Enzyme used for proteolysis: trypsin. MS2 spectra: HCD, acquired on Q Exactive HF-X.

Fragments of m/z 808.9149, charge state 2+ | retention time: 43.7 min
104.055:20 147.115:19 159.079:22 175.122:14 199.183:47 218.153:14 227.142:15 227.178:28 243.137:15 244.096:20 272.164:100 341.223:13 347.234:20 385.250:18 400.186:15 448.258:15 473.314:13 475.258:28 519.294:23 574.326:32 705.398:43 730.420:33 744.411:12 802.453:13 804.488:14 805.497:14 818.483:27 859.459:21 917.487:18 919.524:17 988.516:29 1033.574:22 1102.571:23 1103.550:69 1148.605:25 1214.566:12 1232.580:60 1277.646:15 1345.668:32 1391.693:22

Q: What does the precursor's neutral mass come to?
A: A neutral mass of 1615.815 Da follows from (m/z − 1.00728) × 2.

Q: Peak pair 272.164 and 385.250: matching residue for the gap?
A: Gap: 113.086 | Match: leucine or isoleucine (L/I) | Residue mass: 113.084

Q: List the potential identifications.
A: SAIIEDEEGVVEQAK
Probability: 99%

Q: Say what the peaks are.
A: y1 +K at 147.115; y2 +A at 218.153; y4 +EQ at 475.258; y5 +V at 574.326; y7 +GV at 730.420; y8 +E at 859.459; y9 +E at 988.516; y11 +ED at 1232.580; y12 +I at 1345.668; b2 +SA at 159.079; b3 +I at 272.164; b4 +I at 385.250; y11-H2O at 1214.566